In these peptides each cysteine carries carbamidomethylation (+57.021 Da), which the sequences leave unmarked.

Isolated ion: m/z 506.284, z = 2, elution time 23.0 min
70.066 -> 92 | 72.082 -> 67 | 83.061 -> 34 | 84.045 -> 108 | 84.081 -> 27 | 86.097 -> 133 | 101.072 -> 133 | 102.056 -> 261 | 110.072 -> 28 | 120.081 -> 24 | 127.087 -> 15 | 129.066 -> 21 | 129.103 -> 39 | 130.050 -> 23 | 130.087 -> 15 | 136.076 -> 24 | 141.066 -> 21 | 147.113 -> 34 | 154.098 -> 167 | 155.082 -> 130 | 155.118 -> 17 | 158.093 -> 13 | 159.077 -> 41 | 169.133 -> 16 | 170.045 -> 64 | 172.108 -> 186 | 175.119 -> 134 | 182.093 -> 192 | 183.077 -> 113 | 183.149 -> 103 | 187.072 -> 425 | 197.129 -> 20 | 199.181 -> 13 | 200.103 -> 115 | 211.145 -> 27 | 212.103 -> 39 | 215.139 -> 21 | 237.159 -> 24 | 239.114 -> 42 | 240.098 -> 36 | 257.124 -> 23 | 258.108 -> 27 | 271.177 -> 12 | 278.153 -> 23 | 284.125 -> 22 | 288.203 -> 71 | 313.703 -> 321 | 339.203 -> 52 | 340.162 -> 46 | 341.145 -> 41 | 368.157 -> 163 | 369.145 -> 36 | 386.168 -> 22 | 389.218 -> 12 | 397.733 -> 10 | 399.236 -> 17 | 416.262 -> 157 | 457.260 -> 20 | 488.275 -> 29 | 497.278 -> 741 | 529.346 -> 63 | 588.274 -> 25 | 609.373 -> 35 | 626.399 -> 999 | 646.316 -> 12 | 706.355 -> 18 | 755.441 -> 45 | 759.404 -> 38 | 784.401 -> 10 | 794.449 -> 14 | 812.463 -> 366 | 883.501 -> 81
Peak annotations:
175.119 y1+ +R
288.203 y2+ +I
416.262 y3+ +Q
529.346 y4+ +I
626.399 y5+ +P
313.703 y5++
755.441 y6+ +E
812.463 y7+ +G
883.501 y8+ +A
200.103 b2+ +QA
257.124 b3+ +G
386.168 b4+ +E
158.093 y1-NH3+
271.177 y2-NH3+
399.236 y3-NH3+
609.373 y5-NH3+
794.449 y7-H2O+
397.733 y7-H2O++
182.093 b2-H2O+
183.077 b2-NH3+
239.114 b3-H2O+
240.098 b3-NH3+
368.157 b4-H2O+
369.145 b4-NH3+
706.355 b7-H2O+
101.072 a1+
172.108 a2+
497.278 p-H2O++
129.066 internal AG
159.077 internal GE-CO
183.149 internal PI-CO
187.072 internal GE
211.145 internal PI
258.108 internal AGE
284.125 internal GEP
339.203 internal PIQ
70.066 immonium P
84.045 immonium E-H2O
86.097 immonium L/I
102.056 immonium E
Peptide matches:
1. QAGEPIQIR [99%]
Mods: none
Elemental formula: C43H74N14O14
Theoretical neutral mass: 1010.5509 Da
Bond coverage: 8 of 8
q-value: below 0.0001
Source protein: Dual-specificity RNA methyltransferase RlmN (rlmN, Q7N709)

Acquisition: Biological source: Photorhabdus laumondii. Cleaved with trypsin. Mass spectrometer used: Q Exactive.